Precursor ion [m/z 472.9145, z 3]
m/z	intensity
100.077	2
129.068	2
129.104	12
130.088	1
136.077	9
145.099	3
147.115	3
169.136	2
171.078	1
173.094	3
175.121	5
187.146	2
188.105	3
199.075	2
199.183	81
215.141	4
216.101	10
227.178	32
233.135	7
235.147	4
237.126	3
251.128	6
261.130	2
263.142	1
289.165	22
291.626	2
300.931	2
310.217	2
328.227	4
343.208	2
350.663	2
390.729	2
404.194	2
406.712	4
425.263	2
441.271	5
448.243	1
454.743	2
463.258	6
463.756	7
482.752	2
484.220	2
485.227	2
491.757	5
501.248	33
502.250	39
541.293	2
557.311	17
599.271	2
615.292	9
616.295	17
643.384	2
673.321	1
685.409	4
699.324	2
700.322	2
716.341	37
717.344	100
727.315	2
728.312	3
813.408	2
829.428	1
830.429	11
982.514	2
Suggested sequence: ATYVSN(deam)HATGPVAK
Assignment confidence: fairly high, 85%
Close rivals: none in contention
Modified residues: deamidation on N6 | Calculated mass: 1415.7045 Da | Precursor error: +12.1 ppm | Matched intensity: 9% | Bond coverage: 7 of 13 | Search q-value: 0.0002 | Neutral mass: 1415.722 Da | Order not fixed by the main ion series: A1-T2, A8-A13
Assignments:
129.10 → y1-H2O
136.08 → Y immonium
491.76 → y10++
145.10 → a2
147.12 → y1
173.09 → b2
643.38 → y7
541.29 → y11++
482.75 → y10-H2O++
982.51 → y10
390.73 → y8++
448.24 → y9++
130.09 → y1-NH3

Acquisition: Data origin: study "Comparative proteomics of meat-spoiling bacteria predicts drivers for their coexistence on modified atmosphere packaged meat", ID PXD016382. Conditions of this sample: material: bacterial cells; medium: meat simulation medium; time: exponential growth phase. The protein sample was treated with trypsin for digestion. Data were collected with HCD fragmentation on Q Exactive HF-X.